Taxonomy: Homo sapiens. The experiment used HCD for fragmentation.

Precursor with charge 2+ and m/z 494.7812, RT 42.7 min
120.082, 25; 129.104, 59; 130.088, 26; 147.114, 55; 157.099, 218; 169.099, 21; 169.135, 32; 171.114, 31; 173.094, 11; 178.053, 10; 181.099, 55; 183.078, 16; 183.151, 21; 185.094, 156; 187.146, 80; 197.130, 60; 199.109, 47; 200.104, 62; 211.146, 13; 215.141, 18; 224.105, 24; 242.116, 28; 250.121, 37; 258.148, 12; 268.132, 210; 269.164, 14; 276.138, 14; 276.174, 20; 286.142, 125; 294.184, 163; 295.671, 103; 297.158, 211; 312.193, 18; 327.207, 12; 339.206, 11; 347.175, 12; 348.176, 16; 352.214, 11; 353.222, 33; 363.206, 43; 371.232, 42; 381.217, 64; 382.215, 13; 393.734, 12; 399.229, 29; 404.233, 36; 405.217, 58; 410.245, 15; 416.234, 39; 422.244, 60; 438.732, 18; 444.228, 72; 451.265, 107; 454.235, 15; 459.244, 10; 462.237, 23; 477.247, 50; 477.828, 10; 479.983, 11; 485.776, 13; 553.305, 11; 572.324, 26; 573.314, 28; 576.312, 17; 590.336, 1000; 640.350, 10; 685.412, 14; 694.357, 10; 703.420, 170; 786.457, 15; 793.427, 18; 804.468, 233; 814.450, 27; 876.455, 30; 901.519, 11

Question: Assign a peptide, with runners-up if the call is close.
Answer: SPTLPAQFK
Confidence: secure, 99%
Alternative assignments: none close

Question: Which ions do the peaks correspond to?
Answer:
120.082  immonium F
129.104  y1-H2O
130.088  y1-NH3
147.114  y1
157.099  a2
169.099  internal-PA
171.114  internal-PT-CO
181.099  internal-PT-H2O
183.151  internal-LP-CO
185.094  b2
187.146  internal-TL-CO
197.130  internal-TL-H2O
199.109  internal-PT
200.104  internal-AQ
211.146  internal-LP
215.141  internal-TL
258.148  a3
268.132  b3-H2O
276.138  internal-QF
276.174  y2-H2O
286.142  b3
294.184  y2
295.671  y5(2+)
297.158  internal-PAQ
312.193  internal-PTL
347.175  internal-AQF
352.214  y6(2+)
371.232  a4
381.217  b4-H2O
393.734  y7-H2O(2+)
399.229  b4
404.233  y3-H2O
405.217  y3-NH3
410.245  internal-LPAQ
422.244  y3
444.228  internal-PAQF
451.265  y8(2+)
485.776  prec-H2O(2+)
573.314  y5-NH3
590.336  y5
703.420  y6
786.457  y7-H2O
804.468  y7
901.519  y8